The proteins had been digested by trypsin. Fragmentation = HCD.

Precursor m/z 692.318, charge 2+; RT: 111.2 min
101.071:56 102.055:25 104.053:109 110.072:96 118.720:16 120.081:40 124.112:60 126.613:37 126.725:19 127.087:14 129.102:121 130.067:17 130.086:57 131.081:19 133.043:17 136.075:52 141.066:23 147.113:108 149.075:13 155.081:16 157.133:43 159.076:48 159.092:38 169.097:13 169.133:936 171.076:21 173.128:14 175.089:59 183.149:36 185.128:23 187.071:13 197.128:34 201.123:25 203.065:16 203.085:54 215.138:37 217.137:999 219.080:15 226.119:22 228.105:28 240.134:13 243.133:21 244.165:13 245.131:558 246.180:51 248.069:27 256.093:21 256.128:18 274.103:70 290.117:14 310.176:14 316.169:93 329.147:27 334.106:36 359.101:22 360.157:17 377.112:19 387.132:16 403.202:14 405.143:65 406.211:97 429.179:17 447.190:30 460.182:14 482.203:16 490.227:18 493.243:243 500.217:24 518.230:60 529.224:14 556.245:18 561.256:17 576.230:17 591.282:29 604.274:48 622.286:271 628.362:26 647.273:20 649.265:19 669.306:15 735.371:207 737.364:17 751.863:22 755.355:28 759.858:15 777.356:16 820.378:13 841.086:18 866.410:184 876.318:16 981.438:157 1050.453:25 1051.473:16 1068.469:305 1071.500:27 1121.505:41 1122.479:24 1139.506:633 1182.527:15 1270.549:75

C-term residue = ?
Lysine (K)

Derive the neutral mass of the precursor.
It comes to 1382.621 Da, via (m/z − 1.00728) × 2.

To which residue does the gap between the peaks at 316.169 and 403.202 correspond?
A difference of 87.033 is observed; it matches serine (S), residue mass 87.032.

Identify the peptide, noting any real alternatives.
LMASDMIESC[+57.0215]VK, 0.99

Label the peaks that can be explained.
a2 = 217.137 | y10 = 1139.506 | b2 = 245.131 | y9 = 1068.469 | y5 = 622.286 | y4 = 493.243 | y6 = 735.371 | y7 = 866.410 | y8 = 981.438 | y1-H2O = 129.102 | immonium M = 104.053 | y1 = 147.113 | y3 = 406.211 | b3 = 316.169 | y11 = 1270.549 | ASD internal = 274.103 | MASD internal = 405.143 | b5 = 518.230 | MA-CO internal = 175.089 | y1-NH3 = 130.086 | MA internal = 203.085 | y2 = 246.180 | AS internal = 159.076 | y5-H2O = 604.274 | y10-H2O = 1121.505 | IE-CO internal = 215.138 | SDM internal = 334.106 | SDMI internal = 447.190 | SC[+57.0215] internal = 248.069 | immonium E = 102.055 | y9-H2O = 1050.453 | b5-H2O = 500.217 | y10-NH3 = 1122.479 | AS-H2O internal = 141.066 | ESC[+57.0215]-H2O internal = 359.101 | ASD-H2O internal = 256.093 | IE internal = 243.133 | ESC[+57.0215] internal = 377.112 | b6 = 649.265 | AS-CO internal = 131.081 | DMI internal = 360.157 | y10-H2O 2+ = 561.256 | immonium C(cam) = 133.043 | SD internal = 203.065 | b4 = 403.202 | MAS internal = 290.117

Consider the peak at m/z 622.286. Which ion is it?
What appears at m/z 622.286 is y5, namely the last 5 residues (ESCVK), charge 1+.

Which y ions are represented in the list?
y1, y2, y3, y4, y5, y6, y7, y8, y9, y10 and y11.

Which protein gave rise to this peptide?
Calcium-dependent secretion activator 1 (CADPS, Q9ULU8), residues 1098 to 1109.

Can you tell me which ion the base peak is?
mz=217.137; ion=a2; description=the first 2 residues (LM), charge 1+, minus CO